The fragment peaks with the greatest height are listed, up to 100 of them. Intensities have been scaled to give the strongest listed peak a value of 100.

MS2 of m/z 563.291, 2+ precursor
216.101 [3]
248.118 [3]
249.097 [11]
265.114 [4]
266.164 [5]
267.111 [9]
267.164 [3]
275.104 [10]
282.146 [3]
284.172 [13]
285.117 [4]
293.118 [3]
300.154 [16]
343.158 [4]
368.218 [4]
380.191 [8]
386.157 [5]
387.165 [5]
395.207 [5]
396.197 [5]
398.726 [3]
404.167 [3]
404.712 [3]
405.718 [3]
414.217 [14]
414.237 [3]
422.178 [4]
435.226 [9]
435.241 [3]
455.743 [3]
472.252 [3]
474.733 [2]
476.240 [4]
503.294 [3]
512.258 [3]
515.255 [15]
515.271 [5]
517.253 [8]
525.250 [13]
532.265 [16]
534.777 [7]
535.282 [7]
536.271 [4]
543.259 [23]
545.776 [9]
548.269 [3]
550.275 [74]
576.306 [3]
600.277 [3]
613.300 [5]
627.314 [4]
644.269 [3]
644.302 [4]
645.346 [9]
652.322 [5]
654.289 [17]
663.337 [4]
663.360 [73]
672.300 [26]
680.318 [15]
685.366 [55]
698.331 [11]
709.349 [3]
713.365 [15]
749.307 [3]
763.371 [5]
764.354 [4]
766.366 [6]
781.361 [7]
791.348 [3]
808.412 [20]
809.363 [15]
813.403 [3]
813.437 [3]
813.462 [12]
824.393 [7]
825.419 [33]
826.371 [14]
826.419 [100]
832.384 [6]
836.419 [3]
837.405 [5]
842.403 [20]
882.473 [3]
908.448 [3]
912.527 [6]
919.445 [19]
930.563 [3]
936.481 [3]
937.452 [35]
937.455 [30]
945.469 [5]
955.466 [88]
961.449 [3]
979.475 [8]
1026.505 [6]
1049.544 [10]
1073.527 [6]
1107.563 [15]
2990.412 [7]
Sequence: GLEYLHEHK [99%]
Elemental formula: C51H76N14O15 | Calculated monoisotopic mass: 1124.5615 Da | Share of listed intensity explained: 58% | Neutral mass: 1124.567 Da
What each peak is: 826.419 y6, 955.466 y7, 550.275 y4, 663.360 y5, 685.366 a6, 937.452 y7-H2O, 543.259 int(EYLH), 808.412 y6-H2O, 842.403 b7, 532.265 y4-H2O, 300.154 b3, 713.365 b6, 414.217 int(YLH), 284.172 y2, 249.097 int(HE-H2O), 267.111 int(HE), 645.346 y5-H2O, 979.475 b8, 517.253 int(LHEH), 380.191 int(LHE), 824.393 b7-H2O, 535.282 y8++ isotope, 534.777 y8++, 266.164 y2-H2O, 395.207 y3-H2O, 386.157 int(HEH-H2O), 961.449 b8-H2O, 576.306 b5, 282.146 b3-H2O, 404.712 y6-H2O++, 404.167 int(HEH)

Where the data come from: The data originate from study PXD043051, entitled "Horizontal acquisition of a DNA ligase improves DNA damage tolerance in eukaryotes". Material from Adineta vaga was analysed. Bdelloid rotifer Adineta vaga was exposed to X-ray radiation and its soluble proteome was compared with non-irradiated animals at several times after irradiation. The aim was to find proteins induced by ionizing radiation, such as a horizontally acquired DNA ligase. Sample conditions: material: whole animal soluble protein extract. The proteins were cleaved with trypsin. MS used: timsTOF Pro.